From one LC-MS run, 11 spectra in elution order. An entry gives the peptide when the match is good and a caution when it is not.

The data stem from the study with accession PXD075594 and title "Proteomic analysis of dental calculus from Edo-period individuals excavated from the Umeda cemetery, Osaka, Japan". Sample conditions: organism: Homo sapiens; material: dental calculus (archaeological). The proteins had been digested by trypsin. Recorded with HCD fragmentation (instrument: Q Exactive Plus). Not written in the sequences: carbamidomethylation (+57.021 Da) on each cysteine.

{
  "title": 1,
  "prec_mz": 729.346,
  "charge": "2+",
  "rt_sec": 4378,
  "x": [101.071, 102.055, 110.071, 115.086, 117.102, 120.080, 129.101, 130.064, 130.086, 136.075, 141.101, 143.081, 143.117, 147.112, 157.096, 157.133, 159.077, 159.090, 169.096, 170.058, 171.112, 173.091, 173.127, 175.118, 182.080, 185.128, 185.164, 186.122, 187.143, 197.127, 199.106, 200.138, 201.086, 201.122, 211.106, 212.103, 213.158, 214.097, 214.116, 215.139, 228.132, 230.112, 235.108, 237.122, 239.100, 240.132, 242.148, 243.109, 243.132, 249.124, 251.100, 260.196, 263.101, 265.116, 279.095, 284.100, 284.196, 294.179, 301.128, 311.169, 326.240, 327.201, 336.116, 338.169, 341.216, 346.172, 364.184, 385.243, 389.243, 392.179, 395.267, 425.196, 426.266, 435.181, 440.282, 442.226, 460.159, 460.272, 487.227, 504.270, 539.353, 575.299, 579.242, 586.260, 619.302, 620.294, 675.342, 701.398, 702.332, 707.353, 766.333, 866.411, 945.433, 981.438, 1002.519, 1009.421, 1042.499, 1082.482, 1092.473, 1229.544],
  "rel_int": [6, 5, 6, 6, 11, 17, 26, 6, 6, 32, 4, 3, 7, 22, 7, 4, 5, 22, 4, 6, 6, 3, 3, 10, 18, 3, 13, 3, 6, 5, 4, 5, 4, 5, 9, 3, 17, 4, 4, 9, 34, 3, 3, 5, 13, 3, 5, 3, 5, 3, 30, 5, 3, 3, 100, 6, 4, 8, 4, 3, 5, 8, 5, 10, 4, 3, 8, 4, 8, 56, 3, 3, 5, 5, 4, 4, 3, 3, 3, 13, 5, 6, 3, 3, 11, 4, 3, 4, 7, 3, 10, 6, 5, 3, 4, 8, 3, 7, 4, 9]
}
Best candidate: VQFTDYQDAELK at M+1
Posterior probability: 0.90
Share of listed intensity explained: 25%
Backbone bonds with an ion: 9 of 11
Assigned peaks:
y1 147.112
y2 260.196
y3 389.243
y4 460.272
y5 575.299
y7 866.411
y8 981.438
y9 1082.482
y10 1229.544
b2 228.132
y1-18 129.101
y1-17 130.086
y7-17^2 425.196
b2-17 211.106
a2 200.138
imm. Q 101.071
imm. E 102.055
imm. F 120.080
imm. Y 136.075

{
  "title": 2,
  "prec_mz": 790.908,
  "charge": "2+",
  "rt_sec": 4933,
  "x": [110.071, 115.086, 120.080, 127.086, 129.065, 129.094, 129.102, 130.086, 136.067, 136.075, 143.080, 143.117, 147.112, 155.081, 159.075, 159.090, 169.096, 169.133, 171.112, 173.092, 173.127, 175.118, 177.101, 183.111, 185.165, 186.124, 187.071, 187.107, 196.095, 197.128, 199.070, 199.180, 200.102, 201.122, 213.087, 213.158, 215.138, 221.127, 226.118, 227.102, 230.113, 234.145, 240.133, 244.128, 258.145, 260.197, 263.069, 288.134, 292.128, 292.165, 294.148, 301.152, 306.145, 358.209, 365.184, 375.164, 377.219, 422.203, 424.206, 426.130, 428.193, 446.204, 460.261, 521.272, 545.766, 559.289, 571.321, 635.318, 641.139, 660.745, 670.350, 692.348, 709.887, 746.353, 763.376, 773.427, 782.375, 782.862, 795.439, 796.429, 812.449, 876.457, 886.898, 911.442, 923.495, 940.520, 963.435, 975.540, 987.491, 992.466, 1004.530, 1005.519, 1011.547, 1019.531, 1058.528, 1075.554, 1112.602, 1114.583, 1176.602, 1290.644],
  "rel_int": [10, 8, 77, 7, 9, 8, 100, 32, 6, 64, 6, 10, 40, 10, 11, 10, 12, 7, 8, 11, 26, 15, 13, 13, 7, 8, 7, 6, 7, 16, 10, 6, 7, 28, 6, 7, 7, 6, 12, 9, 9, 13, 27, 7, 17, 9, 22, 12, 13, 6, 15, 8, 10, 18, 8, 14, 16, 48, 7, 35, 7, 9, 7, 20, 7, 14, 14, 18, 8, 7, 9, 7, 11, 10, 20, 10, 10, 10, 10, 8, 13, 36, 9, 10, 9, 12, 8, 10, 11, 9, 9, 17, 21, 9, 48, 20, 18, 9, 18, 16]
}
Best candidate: LSGFTAQLQNVGAM(ox)K
Posterior probability: 0.99
Share of listed intensity explained: 50%
Backbone bonds with an ion: 12 of 14
Assigned peaks:
y1 147.112
y2 294.148
y3 365.184
y4 422.203
y5 521.272
y6 635.318
y7 763.376
y8 876.457
y10 1075.554
y11 1176.602
b2 201.122
b3 258.145
y1-18 129.102
y1-17 130.086
y4-64 358.209
y6-64 571.321
y7-17 746.353
y9-64 940.520
y9-17 987.491
y10-17 1058.528
y11-64 1112.602
b2-18 183.111
b3-18 240.133
b6-18 559.289
a2 173.127
GFT-18 internal 288.134
SGF internal 292.128
TAQ internal 301.152
GFT internal 306.145
imm. F 120.080

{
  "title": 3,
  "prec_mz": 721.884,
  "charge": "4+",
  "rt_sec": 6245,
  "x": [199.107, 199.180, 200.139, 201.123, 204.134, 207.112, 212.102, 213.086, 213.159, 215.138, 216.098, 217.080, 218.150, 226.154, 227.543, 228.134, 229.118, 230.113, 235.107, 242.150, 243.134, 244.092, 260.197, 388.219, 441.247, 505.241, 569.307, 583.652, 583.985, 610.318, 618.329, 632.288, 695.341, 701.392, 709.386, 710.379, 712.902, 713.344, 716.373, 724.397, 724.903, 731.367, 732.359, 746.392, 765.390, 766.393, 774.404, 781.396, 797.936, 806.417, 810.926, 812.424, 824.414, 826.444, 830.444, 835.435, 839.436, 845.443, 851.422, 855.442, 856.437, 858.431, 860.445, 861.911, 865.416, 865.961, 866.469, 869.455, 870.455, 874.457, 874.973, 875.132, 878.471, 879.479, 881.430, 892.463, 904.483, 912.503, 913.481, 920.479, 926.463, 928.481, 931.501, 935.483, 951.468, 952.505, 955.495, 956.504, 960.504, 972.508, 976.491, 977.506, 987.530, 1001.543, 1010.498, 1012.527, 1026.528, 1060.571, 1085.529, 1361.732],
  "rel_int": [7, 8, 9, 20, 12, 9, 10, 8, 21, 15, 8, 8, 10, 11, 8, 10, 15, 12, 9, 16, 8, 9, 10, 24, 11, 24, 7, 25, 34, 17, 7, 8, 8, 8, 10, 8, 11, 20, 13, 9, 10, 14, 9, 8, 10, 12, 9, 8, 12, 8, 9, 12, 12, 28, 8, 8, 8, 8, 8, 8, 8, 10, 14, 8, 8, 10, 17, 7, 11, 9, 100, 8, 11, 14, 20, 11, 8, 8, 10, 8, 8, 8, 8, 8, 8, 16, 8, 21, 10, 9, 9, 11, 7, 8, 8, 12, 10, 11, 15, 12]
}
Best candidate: TQSSLDVIQYPGFSSNIGIRGFKPSGK at M+1
Posterior probability: 0.90
Share of listed intensity explained: 31%
Backbone bonds with an ion: 9 of 26
Assigned peaks:
y2 204.134
y4 388.219
y14^2 724.397
y15^2 797.936
y16^2 826.444
y17^2 874.973
y17^3 583.652
y18^2 956.504
b2 230.113
b6 632.288
b9 972.508
y17-18^2 865.961
y17-17^2 866.469
b2-18 212.102
b2-17 213.086
b7-18 713.344
y17^3 isotope 583.985
y14^2 isotope 724.903

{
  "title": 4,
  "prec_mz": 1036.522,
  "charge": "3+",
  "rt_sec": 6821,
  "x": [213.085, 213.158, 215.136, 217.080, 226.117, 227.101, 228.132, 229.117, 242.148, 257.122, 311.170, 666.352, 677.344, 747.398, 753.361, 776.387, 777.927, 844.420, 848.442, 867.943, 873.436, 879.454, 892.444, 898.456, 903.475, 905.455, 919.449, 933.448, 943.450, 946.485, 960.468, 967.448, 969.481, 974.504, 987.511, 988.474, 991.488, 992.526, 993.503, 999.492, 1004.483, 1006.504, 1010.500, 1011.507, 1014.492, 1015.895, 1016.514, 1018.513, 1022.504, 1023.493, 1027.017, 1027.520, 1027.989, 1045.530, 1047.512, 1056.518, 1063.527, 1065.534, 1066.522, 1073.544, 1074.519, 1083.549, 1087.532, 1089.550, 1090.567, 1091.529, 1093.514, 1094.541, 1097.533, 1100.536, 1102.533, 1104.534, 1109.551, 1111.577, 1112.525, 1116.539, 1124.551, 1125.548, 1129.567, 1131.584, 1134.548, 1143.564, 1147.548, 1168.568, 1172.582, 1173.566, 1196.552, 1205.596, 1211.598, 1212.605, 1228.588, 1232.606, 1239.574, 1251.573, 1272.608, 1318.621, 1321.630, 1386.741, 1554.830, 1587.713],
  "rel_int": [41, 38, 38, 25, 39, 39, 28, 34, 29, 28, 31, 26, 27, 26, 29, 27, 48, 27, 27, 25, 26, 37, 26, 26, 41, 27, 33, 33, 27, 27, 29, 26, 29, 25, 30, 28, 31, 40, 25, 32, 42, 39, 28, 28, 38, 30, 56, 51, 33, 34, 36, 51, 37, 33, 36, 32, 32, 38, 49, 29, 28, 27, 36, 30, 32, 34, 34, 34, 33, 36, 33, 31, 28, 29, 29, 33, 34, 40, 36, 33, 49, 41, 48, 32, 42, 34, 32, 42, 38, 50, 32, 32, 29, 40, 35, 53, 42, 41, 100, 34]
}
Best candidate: VVVDKVDGSDGLTLRAEGEAHLPSASSAASPA at M+1
Posterior probability: 0.40
Assigned peaks:
y21^2 1018.513
y23^2 1104.534
b10 1014.492
b15 1554.830
b15^2 777.927
b20^2 1006.504
b22^2 1131.584
b21-17^2 1066.522

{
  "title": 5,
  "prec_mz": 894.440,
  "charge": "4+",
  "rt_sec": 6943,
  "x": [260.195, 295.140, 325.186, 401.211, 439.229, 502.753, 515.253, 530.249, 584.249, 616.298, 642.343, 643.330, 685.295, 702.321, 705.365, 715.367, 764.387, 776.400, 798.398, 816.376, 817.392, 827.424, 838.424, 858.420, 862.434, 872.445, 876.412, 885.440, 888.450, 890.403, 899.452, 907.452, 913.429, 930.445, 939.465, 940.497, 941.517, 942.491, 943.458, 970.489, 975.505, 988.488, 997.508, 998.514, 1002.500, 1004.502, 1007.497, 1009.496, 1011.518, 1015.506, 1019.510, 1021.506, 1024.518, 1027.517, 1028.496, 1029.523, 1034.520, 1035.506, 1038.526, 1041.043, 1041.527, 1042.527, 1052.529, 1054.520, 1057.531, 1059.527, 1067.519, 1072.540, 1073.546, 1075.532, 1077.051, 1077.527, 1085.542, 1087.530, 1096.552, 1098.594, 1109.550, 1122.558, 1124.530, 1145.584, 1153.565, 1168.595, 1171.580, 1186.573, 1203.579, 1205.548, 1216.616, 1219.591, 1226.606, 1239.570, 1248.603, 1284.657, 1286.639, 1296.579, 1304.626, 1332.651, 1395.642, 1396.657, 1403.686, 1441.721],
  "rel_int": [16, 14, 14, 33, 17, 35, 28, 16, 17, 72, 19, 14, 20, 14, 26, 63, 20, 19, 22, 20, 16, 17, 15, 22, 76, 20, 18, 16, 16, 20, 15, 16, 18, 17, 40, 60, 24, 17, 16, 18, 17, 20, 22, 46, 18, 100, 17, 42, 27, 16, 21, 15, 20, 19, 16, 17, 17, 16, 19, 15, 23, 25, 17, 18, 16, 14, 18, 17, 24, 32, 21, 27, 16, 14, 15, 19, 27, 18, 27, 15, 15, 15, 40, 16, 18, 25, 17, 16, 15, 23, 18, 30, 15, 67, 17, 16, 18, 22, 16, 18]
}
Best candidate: ECVNVTINPTQFNPVQNLTAEQAPNSM(ox)DAILK at M+2
Posterior probability: 0.80
Assigned peaks:
y2 260.195
y8 907.452
y9 1004.502
y9^2 502.753
y10 1075.532
y12 1332.651
y20^2 1085.542
b7 816.376
b8 930.445
b12 1403.686
y7-17 776.400
y10-18 1057.531
y11-17 1186.573
y19-18^2 1019.510
y20-17^2 1077.051
b5-18 584.249
b6-18 685.295
b9-18 1009.496
b11-17 1239.570
INP internal 325.186
NPVQ internal 439.229

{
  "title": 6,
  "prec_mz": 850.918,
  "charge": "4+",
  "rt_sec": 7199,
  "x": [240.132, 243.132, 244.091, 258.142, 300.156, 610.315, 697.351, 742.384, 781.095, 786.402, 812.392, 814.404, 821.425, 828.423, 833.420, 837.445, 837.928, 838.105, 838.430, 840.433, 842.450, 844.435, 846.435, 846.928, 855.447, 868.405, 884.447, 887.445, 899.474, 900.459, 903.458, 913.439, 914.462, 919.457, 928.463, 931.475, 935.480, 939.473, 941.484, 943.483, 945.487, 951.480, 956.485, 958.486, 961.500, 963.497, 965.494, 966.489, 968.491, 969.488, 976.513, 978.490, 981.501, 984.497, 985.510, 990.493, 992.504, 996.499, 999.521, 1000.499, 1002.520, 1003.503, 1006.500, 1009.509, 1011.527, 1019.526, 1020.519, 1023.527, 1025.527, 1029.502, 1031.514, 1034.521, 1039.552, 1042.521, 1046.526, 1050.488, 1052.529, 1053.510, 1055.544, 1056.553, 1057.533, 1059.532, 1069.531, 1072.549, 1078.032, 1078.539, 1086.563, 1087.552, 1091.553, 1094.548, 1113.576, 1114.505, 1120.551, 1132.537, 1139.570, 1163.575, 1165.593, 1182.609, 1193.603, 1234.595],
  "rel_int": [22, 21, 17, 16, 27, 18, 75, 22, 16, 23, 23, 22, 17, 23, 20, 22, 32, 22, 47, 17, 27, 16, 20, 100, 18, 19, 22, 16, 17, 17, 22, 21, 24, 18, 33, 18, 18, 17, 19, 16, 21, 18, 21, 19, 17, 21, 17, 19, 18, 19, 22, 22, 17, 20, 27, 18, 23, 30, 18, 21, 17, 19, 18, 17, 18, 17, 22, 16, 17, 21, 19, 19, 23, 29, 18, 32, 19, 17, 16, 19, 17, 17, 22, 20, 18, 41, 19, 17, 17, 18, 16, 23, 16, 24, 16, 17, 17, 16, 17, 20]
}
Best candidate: GSLAM(ox)SAYAYTIADLYPITFALHTDHCPRK at M+1
Posterior probability: 0.90
Share of listed intensity explained: 29%
Backbone bonds with an ion: 11 of 29
Assigned peaks:
y5 697.351
y6 812.392
y7 913.439
y8 1050.488
y9 1163.575
y10 1234.595
y14^2 846.928
y15^2 928.463
y17^2 1042.521
y18^2 1078.032
b3 258.142
y14-18^2 837.928
y14-17^2 838.430
y15-18^2 919.457
y16-17^2 976.513
y18-17^2 1069.531
b3-18 240.132
b11-18 1114.505
IAD internal 300.156
y18^2 isotope 1078.539

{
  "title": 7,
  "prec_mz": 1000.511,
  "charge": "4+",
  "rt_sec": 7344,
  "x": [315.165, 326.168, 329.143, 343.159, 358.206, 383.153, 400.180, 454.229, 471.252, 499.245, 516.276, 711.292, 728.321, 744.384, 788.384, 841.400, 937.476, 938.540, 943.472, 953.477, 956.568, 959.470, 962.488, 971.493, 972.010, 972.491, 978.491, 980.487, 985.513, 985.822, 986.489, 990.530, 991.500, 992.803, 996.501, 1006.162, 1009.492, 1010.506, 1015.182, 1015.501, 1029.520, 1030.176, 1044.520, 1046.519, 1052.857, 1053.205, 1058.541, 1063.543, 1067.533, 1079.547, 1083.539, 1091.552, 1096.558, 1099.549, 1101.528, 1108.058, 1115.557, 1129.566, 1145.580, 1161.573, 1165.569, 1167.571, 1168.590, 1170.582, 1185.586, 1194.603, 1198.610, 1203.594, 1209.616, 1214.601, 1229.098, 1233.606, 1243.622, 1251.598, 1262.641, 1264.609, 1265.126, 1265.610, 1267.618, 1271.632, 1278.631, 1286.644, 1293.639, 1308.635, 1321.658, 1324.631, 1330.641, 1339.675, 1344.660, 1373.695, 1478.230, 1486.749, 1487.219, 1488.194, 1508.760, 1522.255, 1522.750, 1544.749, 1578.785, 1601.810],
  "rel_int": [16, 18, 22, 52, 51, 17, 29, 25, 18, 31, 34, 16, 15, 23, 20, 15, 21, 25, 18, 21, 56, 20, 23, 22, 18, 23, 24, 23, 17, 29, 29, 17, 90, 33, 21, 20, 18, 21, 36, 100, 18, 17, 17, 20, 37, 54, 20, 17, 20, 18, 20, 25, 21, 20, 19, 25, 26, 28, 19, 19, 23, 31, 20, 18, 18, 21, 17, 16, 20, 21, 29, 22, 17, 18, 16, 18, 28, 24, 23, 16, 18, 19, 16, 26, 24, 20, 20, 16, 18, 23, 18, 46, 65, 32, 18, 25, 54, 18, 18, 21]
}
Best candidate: AVDNVNDIIAPEIIGFDAADQRGLDQLM(ox)IELDGTPNK at M+2
Posterior probability: 0.85
Share of listed intensity explained: 32%
Backbone bonds with an ion: 11 of 36
Assigned peaks:
y3 358.206
y5 516.276
y7 744.384
y17^2 972.491
y25^2 1373.695
y27^2 1486.749
y27^3 991.500
y28^2 1522.255
y28^3 1015.182
y29^2 1578.785
y29^3 1052.857
b4 400.180
b5 499.245
b7 728.321
b8 841.400
b12 1251.598
y10-18 1115.557
y24-17^2 1308.635
y27-17^2 1478.230
b4-17 383.153
b7-17 711.292
b9-17 937.476
b12-18 1233.606
a5 471.252
VDN internal 329.143
NDI internal 343.159
y28^2 isotope 1522.750

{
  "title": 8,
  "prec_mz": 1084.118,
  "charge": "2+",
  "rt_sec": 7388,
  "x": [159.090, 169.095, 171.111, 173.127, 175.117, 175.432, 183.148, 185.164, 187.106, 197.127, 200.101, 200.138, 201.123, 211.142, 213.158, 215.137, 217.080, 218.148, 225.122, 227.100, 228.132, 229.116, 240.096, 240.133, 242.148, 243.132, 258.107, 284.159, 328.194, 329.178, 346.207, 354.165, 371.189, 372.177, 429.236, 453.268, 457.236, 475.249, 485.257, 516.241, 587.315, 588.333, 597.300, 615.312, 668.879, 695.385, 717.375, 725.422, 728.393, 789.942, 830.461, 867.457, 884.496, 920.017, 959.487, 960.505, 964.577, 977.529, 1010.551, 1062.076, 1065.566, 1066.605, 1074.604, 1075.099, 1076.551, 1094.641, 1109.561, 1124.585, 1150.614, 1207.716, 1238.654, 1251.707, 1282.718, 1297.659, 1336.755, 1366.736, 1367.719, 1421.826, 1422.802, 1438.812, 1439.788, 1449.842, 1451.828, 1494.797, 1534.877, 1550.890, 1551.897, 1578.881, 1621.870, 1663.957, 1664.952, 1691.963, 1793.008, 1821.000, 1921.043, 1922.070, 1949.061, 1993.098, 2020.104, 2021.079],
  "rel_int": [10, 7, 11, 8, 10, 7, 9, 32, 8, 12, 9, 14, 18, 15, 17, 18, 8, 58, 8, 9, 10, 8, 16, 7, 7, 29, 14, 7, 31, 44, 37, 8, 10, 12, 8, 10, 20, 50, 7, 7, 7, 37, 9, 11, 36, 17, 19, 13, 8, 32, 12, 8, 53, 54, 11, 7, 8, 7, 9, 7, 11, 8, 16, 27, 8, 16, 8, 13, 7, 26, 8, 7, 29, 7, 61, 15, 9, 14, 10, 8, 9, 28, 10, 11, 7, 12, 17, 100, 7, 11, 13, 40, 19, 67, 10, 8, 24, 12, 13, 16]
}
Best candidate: LVDTWLRPLLEIEIEQAK at M+1
Posterior probability: 0.99
Share of listed intensity explained: 78%
Backbone bonds with an ion: 15 of 17
Assigned peaks:
y2 218.148
y3 346.207
y4 475.249
y5 588.333
y6 717.375
y7 830.461
y8 959.487
y11 1282.718
y12 1438.812
y13 1551.897
y15^2 920.017
y16^2 977.529
b2 213.158
b4 429.236
b5 615.312
b6 728.393
b7 884.496
b9 1094.641
b10 1207.716
b11 1336.755
b11^2 668.879
b12 1449.842
b12^2 725.422
b13 1578.881
b13^2 789.942
b14 1691.963
b15 1821.000
b16 1949.061
b17 2020.104
b17^2 1010.551
y2-18 200.138
y2-17 201.123
y3-18 328.194
y3-17 329.178
y4-18 457.236
y13-17 1534.877
b5-18 597.300
b7-17 867.457
a2 185.164
a5 587.315
a13 1550.890
a15 1793.008
prec-18^2 1074.604
prec-17^2 1075.099
PL-28 internal 183.148
QA internal 200.101
PL internal 211.142
LE-28 internal 215.137
DT internal 217.080
LE-18 internal 225.122
EQ-18 internal 240.096
LE internal 243.132
EQ internal 258.107
EIE-18 internal 354.165
IEQ internal 371.189
EIE internal 372.177
PLLE internal 453.268
LEIE internal 485.257
DTWL internal 516.241
imm. W 159.090

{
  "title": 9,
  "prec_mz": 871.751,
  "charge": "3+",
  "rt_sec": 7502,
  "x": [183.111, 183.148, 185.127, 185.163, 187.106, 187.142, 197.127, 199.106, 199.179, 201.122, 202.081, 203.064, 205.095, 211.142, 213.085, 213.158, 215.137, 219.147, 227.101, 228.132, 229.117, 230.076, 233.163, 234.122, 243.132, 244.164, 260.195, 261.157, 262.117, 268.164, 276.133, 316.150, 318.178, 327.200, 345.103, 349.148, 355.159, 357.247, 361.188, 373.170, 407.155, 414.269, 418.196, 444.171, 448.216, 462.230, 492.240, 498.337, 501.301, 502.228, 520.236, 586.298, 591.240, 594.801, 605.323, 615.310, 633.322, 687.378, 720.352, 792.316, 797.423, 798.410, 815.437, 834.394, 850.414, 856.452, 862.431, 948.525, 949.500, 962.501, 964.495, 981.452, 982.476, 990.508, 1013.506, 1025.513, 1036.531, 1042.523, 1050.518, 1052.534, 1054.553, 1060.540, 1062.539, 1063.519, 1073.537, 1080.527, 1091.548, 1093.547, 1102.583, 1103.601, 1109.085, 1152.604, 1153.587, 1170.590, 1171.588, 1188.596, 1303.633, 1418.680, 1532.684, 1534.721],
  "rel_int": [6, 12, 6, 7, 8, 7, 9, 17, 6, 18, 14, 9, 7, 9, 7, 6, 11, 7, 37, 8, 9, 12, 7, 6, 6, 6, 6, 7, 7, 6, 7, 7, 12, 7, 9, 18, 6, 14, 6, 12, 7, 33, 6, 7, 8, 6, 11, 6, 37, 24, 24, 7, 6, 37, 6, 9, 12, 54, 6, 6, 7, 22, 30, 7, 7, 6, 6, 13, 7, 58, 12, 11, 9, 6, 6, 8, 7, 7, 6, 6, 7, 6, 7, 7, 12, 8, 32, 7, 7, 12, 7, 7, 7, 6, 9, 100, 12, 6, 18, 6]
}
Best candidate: SDIGFLSNFVDNDPEFQWSGPIK at M+1
Posterior probability: 0.99
Share of listed intensity explained: 74%
Backbone bonds with an ion: 19 of 22
Assigned peaks:
y2 260.195
y3 357.247
y4 414.269
y5 501.301
y6 687.378
y7 815.437
y8 962.501
y9 1091.548
y10 1188.596
y10^2 594.801
y11 1303.633
y13 1532.684
b2 203.064
b3 316.150
b4 373.170
b5 520.236
b6 633.322
b7 720.352
b8 834.394
b9 981.452
b10 1080.527
y7-18 797.423
y7-17 798.410
y9-18 1073.537
y10-18 1170.590
b4-18 355.159
b5-18 502.228
b6-18 615.310
a5 492.240
a6 605.323
a10 1052.534
LS-18 internal 183.111
PI-28 internal 183.148
PE-28 internal 199.106
LS internal 201.122
SN internal 202.081
GF internal 205.095
PI internal 211.142
DP internal 213.085
PE internal 227.101
DI internal 229.117
DN internal 230.076
FL-28 internal 233.163
NF-28 internal 234.122
FL internal 261.157
NF internal 262.117
GPI internal 268.164
FQ internal 276.133
IGF internal 318.178
DND internal 345.103
SNF internal 349.148
NFV internal 361.188
VDND internal 444.171
SNFV internal 448.216
FLSN internal 462.230
y10-18 isotope 1171.588

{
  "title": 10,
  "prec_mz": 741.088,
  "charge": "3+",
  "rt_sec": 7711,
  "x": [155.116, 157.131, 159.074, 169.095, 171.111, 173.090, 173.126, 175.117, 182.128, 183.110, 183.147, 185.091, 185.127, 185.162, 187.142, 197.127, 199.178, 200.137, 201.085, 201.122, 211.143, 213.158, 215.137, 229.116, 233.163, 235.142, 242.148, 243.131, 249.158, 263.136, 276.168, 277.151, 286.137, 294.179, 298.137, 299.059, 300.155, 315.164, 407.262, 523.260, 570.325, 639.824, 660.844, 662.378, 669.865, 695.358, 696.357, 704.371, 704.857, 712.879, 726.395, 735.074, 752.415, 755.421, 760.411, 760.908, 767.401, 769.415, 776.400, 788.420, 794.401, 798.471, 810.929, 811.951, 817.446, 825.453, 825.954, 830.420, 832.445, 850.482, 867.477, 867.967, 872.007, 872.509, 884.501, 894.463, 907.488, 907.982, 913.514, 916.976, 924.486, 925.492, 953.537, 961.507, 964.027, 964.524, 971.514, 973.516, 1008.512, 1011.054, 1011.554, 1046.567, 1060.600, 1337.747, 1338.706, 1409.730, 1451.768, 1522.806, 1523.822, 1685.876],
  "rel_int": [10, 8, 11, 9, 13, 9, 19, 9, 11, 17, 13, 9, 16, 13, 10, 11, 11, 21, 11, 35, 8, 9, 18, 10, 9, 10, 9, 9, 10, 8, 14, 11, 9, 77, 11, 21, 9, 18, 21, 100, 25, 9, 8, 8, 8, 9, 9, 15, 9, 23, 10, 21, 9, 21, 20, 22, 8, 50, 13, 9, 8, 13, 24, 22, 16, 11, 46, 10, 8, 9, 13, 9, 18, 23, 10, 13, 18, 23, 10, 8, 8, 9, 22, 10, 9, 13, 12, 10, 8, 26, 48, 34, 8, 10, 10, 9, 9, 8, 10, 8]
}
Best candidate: KADYFGLTRATLSLIYLFK at M+1
Posterior probability: 0.99
Share of listed intensity explained: 44%
Backbone bonds with an ion: 10 of 18
Assigned peaks:
y2 294.179
y3 407.262
y4 570.325
y14^2 798.471
y15^2 872.007
y16^2 953.537
y17^2 1011.054
y18^2 1046.567
b2 200.137
b3 315.164
b13^2 712.879
b14^2 769.415
b15^2 825.954
b16^2 907.488
b17^2 964.027
y2-18 276.168
y2-17 277.151
b2-18 182.128
b2-17 183.110
b3-17 298.137
b12-17^2 660.844
b14-18^2 760.411
b14-17^2 760.908
b15-17^2 817.446
prec-17^3 735.074
y15^2 isotope 872.509
b16^2 isotope 907.982
b17^2 isotope 964.524
y17^2 isotope 1011.554

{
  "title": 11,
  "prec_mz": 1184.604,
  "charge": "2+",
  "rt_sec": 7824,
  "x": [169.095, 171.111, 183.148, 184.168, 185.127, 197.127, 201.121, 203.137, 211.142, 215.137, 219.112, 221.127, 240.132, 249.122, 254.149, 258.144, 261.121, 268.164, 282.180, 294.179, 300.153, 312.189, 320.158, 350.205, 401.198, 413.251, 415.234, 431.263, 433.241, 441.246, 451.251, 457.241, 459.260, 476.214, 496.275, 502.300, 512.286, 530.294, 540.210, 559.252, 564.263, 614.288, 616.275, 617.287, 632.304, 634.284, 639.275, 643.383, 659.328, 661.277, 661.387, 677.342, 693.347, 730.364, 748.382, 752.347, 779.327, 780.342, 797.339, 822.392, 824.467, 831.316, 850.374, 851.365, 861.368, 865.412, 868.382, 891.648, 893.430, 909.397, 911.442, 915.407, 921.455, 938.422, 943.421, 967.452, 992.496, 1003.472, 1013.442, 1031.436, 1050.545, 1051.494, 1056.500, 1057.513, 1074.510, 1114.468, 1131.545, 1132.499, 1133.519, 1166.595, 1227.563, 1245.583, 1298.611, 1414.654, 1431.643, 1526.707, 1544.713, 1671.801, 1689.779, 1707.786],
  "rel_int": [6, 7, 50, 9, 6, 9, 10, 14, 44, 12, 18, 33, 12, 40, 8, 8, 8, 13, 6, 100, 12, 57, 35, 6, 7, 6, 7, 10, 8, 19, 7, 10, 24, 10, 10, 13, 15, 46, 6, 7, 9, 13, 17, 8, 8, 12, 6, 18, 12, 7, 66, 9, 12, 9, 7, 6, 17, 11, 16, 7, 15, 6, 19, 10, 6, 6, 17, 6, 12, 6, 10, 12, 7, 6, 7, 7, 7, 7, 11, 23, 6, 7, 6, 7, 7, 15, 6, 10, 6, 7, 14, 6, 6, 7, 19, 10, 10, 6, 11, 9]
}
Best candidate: GSLAM(ox)SAYAYTIADLYPITFAL
Posterior probability: 0.90
Share of listed intensity explained: 51%
Backbone bonds with an ion: 14 of 21
Assigned peaks:
y2 203.137
y3 350.205
y4 451.251
y6 661.387
y7 824.467
b3 258.144
b5 476.214
b7 634.284
b8 797.339
b9 868.382
b10 1031.436
b11 1132.499
b12 1245.583
b14 1431.643
b15 1544.713
b16 1707.786
y2-18 185.127
y4-18 433.241
y6-18 643.383
b3-18 240.132
b7-18 616.275
b8-18 779.327
b9-18 850.374
b10-64 967.452
b10-18 1013.442
b11-18 1114.468
b12-18 1227.563
b13-18 1298.611
b15-18 1526.707
b16-18 1689.779
PIT-18 internal 294.179
IAD internal 300.153
PIT internal 312.189
TFA internal 320.158
TIAD internal 401.198
PITF internal 459.260
PITFA internal 530.294